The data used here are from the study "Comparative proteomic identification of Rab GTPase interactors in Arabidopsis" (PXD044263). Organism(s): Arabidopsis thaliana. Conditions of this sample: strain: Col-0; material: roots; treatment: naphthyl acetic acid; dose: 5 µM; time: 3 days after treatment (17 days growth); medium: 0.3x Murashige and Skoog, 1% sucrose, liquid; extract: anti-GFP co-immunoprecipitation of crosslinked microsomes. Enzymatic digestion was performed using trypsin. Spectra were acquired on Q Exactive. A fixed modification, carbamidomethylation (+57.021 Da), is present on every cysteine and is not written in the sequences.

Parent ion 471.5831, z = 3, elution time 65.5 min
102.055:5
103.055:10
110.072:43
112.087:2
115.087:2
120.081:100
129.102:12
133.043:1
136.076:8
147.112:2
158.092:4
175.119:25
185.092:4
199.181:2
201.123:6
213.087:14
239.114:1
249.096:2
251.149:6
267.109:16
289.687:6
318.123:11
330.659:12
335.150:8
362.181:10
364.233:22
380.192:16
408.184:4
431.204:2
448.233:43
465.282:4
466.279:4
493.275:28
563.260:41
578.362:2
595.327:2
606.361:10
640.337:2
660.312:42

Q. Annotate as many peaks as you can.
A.
102.055 → immonium E
110.072 → immonium H
112.087 → immonium R-17
120.081 → immonium F
133.043 → immonium C(cam)
158.092 → y1-17
175.119 → y1
185.092 → PD-28 internal
199.181 → a2
213.087 → PD internal
239.114 → HE-28 internal
249.096 → HE-18 internal
251.149 → LH internal
267.109 → HE internal
318.123 → y2-17
330.659 → y5^2
335.150 → y2
362.181 → LHE-18 internal
364.233 → b3
380.192 → LHE internal
431.204 → y3-17
448.233 → y3
465.282 → a4
493.275 → b4
563.260 → y4
578.362 → a5
606.361 → b5
660.312 → y5

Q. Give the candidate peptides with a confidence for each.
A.
1. LLHELFPDLCR 0.99

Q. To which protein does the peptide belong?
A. NAD(P)-binding Rossmann-fold superfamily protein (At1g66800, F4HQ07), residues 260 to 270; number of other genes with the same peptide: 4.

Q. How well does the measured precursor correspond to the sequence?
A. The deviation from the calculated m/z of 471.5833 is -0.5 ppm.